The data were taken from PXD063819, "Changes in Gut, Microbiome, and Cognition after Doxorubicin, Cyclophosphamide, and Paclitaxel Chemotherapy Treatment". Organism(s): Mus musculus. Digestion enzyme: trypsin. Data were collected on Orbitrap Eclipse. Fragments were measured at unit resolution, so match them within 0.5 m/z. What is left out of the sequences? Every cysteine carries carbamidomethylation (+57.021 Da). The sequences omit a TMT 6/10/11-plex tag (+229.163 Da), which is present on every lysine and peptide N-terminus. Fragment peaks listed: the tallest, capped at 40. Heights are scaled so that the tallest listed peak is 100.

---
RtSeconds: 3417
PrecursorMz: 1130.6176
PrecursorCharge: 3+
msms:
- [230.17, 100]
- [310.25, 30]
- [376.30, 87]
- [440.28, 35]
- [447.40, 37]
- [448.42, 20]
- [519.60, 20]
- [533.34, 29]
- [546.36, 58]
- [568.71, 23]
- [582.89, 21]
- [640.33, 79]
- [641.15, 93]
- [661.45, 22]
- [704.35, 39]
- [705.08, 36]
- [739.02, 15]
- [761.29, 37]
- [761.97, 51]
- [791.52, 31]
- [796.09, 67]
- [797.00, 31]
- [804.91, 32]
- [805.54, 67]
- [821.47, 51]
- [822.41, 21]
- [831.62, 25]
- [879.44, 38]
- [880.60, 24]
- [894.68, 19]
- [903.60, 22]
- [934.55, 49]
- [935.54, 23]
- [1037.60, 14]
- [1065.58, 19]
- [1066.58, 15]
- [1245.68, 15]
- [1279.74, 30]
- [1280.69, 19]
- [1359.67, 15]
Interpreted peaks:
376.30  y1 +K
447.40  y2 +A
546.36  y3 +V
661.45  y4 +D
821.47  y5 +C
934.55  y6 +L
1245.68  y9 +DPV
1359.67  y10 +N
879.44  b3 +YKE
440.28  b3++
1065.58  b4 +W
533.34  b4++
582.89  b5++ +V
1279.74  b6 +D
640.33  b6++
704.35  b7++ +Q
761.29  b8++ +N
804.91  b9++ +S
1037.60  a4
822.41  y5 isotope
880.60  b3 isotope
935.54  y6 isotope
1066.58  b4 isotope
1280.69  b6 isotope
Candidate: YKEWVDQNSPVLLNDPVLCDVAK [99%]
PTMs: only the fixed ones; Elemental formula: C145[13C]12H248N33[15N]3O44S; Precursor error: +0.0 ppm; Backbone bonds with an ion: 15 of 22; Observed mass: 3388.831 Da